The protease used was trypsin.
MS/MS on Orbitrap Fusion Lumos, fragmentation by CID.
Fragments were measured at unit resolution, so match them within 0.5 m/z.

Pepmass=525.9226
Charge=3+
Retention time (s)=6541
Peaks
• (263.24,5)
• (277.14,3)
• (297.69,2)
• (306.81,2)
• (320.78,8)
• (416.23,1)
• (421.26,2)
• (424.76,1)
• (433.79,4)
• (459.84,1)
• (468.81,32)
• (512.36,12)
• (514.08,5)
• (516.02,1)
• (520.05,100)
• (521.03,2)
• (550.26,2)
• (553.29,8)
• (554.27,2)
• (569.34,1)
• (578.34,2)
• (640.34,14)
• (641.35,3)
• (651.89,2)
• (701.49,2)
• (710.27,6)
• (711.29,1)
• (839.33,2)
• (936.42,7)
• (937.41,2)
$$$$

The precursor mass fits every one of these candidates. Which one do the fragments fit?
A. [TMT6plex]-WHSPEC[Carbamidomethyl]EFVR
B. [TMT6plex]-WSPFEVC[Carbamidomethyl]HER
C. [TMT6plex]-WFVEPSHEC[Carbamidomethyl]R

Option A, [TMT6plex]-WHSPEC[Carbamidomethyl]EFVR. Match counts for b and y ions: 17 for A, 2 for B and 2 for C.

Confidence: 0.99
Labelled peaks:
421.26 y3
710.27 y5
839.33 y6
936.42 y7
468.81 y7(2+)
512.36 y8(2+)
416.23 b1
553.29 b2
277.14 b2(2+)
640.34 b3
320.78 b3(2+)
433.79 b5(2+)
578.34 b7(2+)
520.05 parent-18(3+)
554.27 b2+i
641.35 b3+i
711.29 y5+i
937.41 y7+i